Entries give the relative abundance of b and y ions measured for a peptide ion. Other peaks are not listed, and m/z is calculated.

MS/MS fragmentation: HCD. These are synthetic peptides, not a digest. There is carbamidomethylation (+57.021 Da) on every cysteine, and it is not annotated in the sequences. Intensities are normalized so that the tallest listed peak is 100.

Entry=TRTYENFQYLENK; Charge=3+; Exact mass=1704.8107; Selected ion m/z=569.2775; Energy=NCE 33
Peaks
[147.1128,15] y_1
[258.1561,8] b_2
[261.1557,38] y_2
[326.1585,4] b_5²⁺
[333.6765,4] y_5²⁺
[359.2037,6] b_3
[383.1799,4] b_6²⁺
[390.1983,22] y_3
[456.7141,15] b_7²⁺
[503.2824,32] y_4
[522.2671,27] b_4
[602.2751,2] b_9²⁺
[651.3097,45] b_5
[666.3457,65] y_5
[765.3526,100] b_6
[780.3599,13] b_12²⁺
[794.4043,16] y_6
[912.4210,22] b_7
[941.4727,3] y_7
[1040.4796,11] b_8
[1055.5156,2] y_8
[1203.5430,2] b_9
//

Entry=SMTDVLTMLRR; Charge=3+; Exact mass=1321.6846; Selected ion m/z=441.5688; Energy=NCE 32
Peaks
[175.1190,25] y_1
[219.0798,7] b_2
[338.6998,3] y_5²⁺
[395.2418,11] y_6²⁺
[444.7760,55] y_7²⁺
[502.2895,28] y_8²⁺
[552.8134,100] y_9²⁺
[575.3446,2] y_4
[618.3336,10] y_10²⁺
[676.3923,6] y_5
[789.4764,2] y_6
//

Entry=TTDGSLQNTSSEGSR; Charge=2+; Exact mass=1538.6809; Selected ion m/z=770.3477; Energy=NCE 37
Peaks
[175.1190,8] y_1
[203.1026,22] b_2
[262.1510,4] y_2
[318.1296,8] b_3
[319.1725,45] y_3
[375.1510,4] b_4
[448.2150,12] y_4
[462.1831,5] b_5
[483.2178,2] y_9²⁺
[535.2471,23] y_5
[575.2672,3] b_6
[622.2791,46] y_6
[703.3257,2] b_7
[723.3268,47] y_7
[817.3687,1] b_8
[837.3697,100] y_8
[918.4163,1] b_9
[965.4283,86] y_9
[1078.5123,43] y_10
[1165.5443,17] y_11
[1222.5658,29] y_12
[1337.5928,27] y_13
[1438.6405,1] y_14
//

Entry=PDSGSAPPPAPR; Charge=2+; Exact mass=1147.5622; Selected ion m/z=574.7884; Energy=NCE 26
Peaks
[175.1190,1] y_1
[213.0870,15] b_2
[272.1717,4] y_2
[300.1190,8] b_3
[317.6872,5] y_6²⁺
[343.2088,1] y_3
[357.1405,4] b_4
[440.2616,3] y_4
[444.1725,6] b_5
[468.7485,1] y_10²⁺
[515.2096,22] b_6
[537.3143,11] y_5
[612.2624,4] b_7
[634.3671,100] y_6
[705.4042,15] y_7
[709.3151,1] b_8
[792.4363,7] y_8
[806.3679,1] b_9
[849.4577,9] y_9
[877.4050,1] b_10
[936.4897,19] y_10
[1051.5167,8] y_11
//

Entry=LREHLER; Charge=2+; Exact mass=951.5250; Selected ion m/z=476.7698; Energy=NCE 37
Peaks
[175.1190,100] y_1
[270.1924,8] b_2
[277.6559,9] y_4²⁺
[325.1927,8] b_5²⁺
[536.2939,31] b_4
[554.3045,26] y_4
[649.3780,9] b_5
[683.3471,32] y_5
[778.4206,14] b_6
//

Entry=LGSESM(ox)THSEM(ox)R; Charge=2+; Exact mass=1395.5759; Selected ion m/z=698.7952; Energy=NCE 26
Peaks
[322.1544,38] y_2
[505.7051,50] y_8²⁺
[538.2290,38] y_4
[613.7424,100] y_10²⁺
[642.2532,76] y_11²⁺
[675.2879,48] y_5
[776.3356,48] y_6
[859.3615,66] b_8
[946.3935,40] b_9
//

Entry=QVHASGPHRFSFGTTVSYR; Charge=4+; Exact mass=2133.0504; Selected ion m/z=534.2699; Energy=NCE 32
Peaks
[175.1190,13] y_1
[213.1108,1] y_3²⁺
[228.1343,2] b_2
[262.6450,4] y_4²⁺
[313.1689,1] y_5²⁺
[338.1823,11] y_2
[365.1932,3] b_3
[425.2143,100] y_3
[436.2303,7] b_4
[523.2623,3] b_5
[524.2827,51] y_4
[559.2861,1] b_10²⁺
[580.2838,4] b_6
[602.8021,1] b_11²⁺
[625.3304,36] y_5
[636.3151,10] y_17³⁺
[660.8384,2] y_11²⁺
[669.3379,5] y_18³⁺
[676.3364,1] b_12²⁺
[704.8471,6] b_13²⁺
[726.3781,6] y_6
[729.3679,3] y_12²⁺
[755.3709,4] b_14²⁺
[783.3995,6] y_7
[806.4050,3] y_14²⁺
[849.9210,5] y_15²⁺
[885.4395,5] y_16²⁺
//

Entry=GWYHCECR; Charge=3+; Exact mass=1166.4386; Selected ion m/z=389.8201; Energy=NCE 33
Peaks
[175.1190,10] y_1
[244.1080,13] b_2
[312.6151,2] y_4²⁺
[335.1496,22] y_2
[381.1445,100] y_5²⁺
[462.6762,36] y_6²⁺
[464.1922,16] y_3
[624.2228,90] y_4
[761.2817,11] y_5
//

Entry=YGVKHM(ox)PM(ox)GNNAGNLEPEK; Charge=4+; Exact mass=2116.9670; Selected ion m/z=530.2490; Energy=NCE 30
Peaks
[147.1128,15] y_1
[187.1077,3] y_3²⁺
[276.1554,4] y_2
[373.2082,61] y_3
[421.1866,9] b_11³⁺
[502.2508,18] y_4
[517.2333,4] b_9²⁺
[539.5818,4] b_15³⁺
[574.2548,17] b_10²⁺
[600.2786,7] y_16³⁺
[615.3348,17] y_5
[631.2762,100] b_11²⁺
[652.3085,4] y_18³⁺
[666.7948,7] b_12²⁺
[695.3055,11] b_13²⁺
[729.3777,16] y_6
[732.3497,8] b_6
[752.3270,13] b_14²⁺
[786.3992,32] y_7
[829.4025,7] b_7
//

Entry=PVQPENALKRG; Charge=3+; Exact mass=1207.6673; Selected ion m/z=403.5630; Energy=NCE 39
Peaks
[197.1284,63] b_2
[232.1404,41] y_2
[237.1634,7] y_4²⁺
[272.6819,9] y_5²⁺
[325.1870,94] b_3
[329.7034,7] y_6²⁺
[360.2354,100] y_3
[394.2247,5] y_7²⁺
[422.2398,21] b_4
[442.7511,23] y_8²⁺
[473.3195,88] y_4
[544.3566,74] y_5
[551.2824,8] b_5
[658.3995,83] y_6
[665.3253,3] b_6
[736.3624,1] b_7
[787.4421,58] y_7
[884.4948,65] y_8
//

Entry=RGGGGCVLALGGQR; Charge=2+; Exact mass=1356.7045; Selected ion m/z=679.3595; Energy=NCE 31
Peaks
[175.1190,100] y_1
[379.1923,25] b_8²⁺
[385.1942,16] b_5
[414.7109,20] b_9²⁺
[417.2205,22] y_4
[471.2529,9] b_10²⁺
[530.3045,14] y_5
[545.2249,19] b_6
[601.3416,22] y_6
[644.2933,37] b_7
[714.4257,21] y_7
[757.3774,41] b_8
[813.4941,12] y_8
[828.4145,75] b_9
[941.4985,70] b_10
[998.5200,32] b_11
[1055.5415,25] b_12
[1144.5891,13] y_12
[1183.6001,46] b_13
[1201.6106,75] y_13
//